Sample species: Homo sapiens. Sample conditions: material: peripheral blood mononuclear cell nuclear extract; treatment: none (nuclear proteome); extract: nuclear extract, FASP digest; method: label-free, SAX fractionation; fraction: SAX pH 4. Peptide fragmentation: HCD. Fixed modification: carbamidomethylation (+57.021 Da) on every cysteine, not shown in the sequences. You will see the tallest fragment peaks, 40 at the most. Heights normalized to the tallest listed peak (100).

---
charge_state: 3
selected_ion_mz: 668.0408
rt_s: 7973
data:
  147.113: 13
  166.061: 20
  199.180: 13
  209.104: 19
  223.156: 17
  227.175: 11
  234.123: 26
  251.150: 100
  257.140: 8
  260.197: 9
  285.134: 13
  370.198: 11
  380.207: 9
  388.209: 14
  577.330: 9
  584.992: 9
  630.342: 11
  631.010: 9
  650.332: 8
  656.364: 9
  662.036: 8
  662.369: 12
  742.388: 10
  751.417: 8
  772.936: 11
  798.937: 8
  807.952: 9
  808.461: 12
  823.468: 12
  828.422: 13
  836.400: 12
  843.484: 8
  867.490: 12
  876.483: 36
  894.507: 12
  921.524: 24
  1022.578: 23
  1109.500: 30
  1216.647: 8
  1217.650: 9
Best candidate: LHHATILGHTGLACLFLK
Posterior probability: 99%
Not ruled out: none
Chemical formula: C92H148N26O22S | Share of listed intensity explained: 62% | Bond coverage: 10 of 17 | Taxon: Homo sapiens
Peak labels:
m/z 147.113: y_1
m/z 199.180: internal-IL-CO
m/z 209.104: internal-HA
m/z 223.156: a_2
m/z 227.175: internal-IL
m/z 251.150: b_2
m/z 260.197: y_2
m/z 370.198: b_3-H2O
m/z 388.209: b_3
m/z 630.342: y_17+++
m/z 656.364: y_12-H2O++
m/z 662.036: p-H2O+++
m/z 662.369: p-NH3+++
m/z 751.417: y_6
m/z 807.952: y_15++
m/z 808.461: y_15++ isotope
m/z 843.484: b_8
m/z 876.483: y_16++
m/z 921.524: y_8
m/z 1022.578: y_9
m/z 1216.647: y_11
m/z 1217.650: y_11 isotope